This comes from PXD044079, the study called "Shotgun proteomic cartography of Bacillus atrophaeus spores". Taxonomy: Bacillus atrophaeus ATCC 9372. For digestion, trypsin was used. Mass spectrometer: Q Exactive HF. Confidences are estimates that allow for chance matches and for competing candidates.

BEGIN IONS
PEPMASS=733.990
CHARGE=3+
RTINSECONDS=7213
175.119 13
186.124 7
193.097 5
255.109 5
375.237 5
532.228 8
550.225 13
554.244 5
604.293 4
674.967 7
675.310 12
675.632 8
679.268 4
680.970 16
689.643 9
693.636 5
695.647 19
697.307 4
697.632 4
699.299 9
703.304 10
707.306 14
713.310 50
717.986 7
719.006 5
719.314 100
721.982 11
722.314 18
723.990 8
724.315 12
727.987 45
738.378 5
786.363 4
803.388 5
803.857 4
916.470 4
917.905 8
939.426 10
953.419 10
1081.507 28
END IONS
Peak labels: 727.99: parent-H2O+++, 695.65: y17+++, 175.12: y1, 550.23: b4, 703.30: y12-NH3++, 255.11: b2-NH3, 738.38: y6, 375.24: y3, 679.27: b5
Best match: DRYDEVVSEMVTYAESLR plus a calcium ion in place of two protons (+37.947 Da), site not determined
Confidence in the match: low, 40%